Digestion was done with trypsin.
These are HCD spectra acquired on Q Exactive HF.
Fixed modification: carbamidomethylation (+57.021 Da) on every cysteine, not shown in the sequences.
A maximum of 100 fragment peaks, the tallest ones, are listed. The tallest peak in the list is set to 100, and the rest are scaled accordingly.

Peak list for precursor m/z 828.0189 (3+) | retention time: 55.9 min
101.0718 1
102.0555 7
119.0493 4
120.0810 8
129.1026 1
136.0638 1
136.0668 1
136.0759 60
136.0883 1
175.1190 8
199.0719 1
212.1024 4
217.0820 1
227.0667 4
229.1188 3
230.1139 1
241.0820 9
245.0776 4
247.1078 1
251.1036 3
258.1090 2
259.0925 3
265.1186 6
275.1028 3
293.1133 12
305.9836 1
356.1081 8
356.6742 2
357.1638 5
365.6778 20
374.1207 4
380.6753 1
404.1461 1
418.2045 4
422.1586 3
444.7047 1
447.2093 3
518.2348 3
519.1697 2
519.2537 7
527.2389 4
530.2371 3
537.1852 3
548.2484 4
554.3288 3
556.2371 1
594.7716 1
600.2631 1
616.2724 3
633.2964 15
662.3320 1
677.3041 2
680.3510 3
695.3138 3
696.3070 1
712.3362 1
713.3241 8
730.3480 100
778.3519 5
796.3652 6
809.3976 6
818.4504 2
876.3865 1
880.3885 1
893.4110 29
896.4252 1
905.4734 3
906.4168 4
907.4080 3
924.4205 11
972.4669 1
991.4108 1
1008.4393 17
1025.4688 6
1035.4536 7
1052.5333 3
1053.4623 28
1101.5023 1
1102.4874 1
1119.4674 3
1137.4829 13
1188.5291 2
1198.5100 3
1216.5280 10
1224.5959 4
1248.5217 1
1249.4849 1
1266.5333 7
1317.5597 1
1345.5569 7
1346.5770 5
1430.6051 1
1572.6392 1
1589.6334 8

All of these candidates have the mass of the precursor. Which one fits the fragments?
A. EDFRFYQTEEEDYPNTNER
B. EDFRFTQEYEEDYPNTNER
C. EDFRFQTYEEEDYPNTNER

B; EDFRFTQEYEEDYPNTNER. Matched ions (b and y): 17 for A, 20 for B and 18 for C.

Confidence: 0.99
Peak labels:
- 101.0718: imm(Q)
- 102.0555: a1
- 120.0810: imm(F)
- 136.0759: imm(Y)
- 175.1190: y1
- 212.1024: PN internal
- 217.0820: a2
- 227.0667: b2-H2O
- 230.1139: TQ internal
- 241.0820: EE-H2O internal
- 245.0776: b2
- 258.1090: QE internal
- 259.0925: EE internal
- 265.1186: EY-CO internal
- 275.1028: EY-H2O internal
- 293.1133: EY internal
- 356.1081: EED-H2O internal
- 356.6742: y6-H2O²⁺
- 357.1638: y6-NH3²⁺
- 365.6778: y6²⁺
- 374.1207: EED internal
- 404.1461: EYE-H2O internal
- 418.2045: y3
- 422.1586: EYE internal
- 447.2093: y7²⁺
- 518.2348: b8-H2O²⁺
- 519.2537: y4
- 527.2389: b8²⁺
- 530.2371: b4-H2O
- 537.1852: YEED internal
- 548.2484: b4
- 556.2371: PNTNE internal
- 616.2724: y5-NH3
- 633.2964: y5
- 677.3041: b5-H2O
- 695.3138: b5
- 712.3362: y6-H2O
- 713.3241: y6-NH3
- 730.3480: y6
- 778.3519: b6-H2O
- 796.3652: b6
- 876.3865: y7-NH3
- 893.4110: y7
- 896.4252: a7
- 906.4168: b7-H2O
- 924.4205: b7
- 991.4108: y8-NH3
- 1008.4393: y8
- 1025.4688: a8
- 1035.4536: b8-H2O
- 1053.4623: b8
- 1119.4674: y9-H2O
- 1137.4829: y9
- 1188.5291: a9
- 1198.5100: b9-H2O
- 1216.5280: b9
- 1248.5217: y10-H2O
- 1266.5333: y10
- 1589.6334: b12